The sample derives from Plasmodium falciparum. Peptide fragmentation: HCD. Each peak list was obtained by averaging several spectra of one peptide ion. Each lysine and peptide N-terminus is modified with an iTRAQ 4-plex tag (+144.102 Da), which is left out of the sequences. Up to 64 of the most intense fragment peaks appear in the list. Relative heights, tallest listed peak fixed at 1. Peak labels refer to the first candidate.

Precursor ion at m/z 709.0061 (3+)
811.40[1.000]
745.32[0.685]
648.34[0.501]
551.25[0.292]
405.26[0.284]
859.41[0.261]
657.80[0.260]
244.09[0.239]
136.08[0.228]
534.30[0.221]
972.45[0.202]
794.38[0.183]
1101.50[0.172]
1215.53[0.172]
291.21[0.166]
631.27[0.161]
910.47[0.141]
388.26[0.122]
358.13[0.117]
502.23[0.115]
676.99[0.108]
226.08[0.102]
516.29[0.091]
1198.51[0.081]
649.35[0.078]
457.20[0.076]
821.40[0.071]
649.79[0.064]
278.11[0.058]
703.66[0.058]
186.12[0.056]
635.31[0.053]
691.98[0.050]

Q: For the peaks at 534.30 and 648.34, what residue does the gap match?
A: A difference of 114.04 is observed; it matches asparagine (N), residue mass 114.04.

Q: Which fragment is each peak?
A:
immonium Y 136.08
internal EN-H2O 226.08
internal EN 244.09
internal YN 278.11
y1 291.21
internal NEN 358.13
y2 405.26
internal NENV 457.20
b3 502.23
y3-H2O 516.29
y3 534.30
y4 648.34
y4 isotope 649.35
b5 745.32
y5-NH3 794.38
y5 811.40
y6 910.47
b7 972.45
b8 1101.50
b9-NH3 1198.51
b9 1215.53

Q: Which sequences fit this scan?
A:
1) NENENINENVYNENK | 0.99

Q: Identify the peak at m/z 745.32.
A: m/z 745.32 is b5: the first 5 residues (NENEN), charge 1+.

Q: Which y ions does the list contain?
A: y1, y2, y3, y4, y5 and y6.

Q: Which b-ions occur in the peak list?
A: b3, b5, b7, b8 and b9.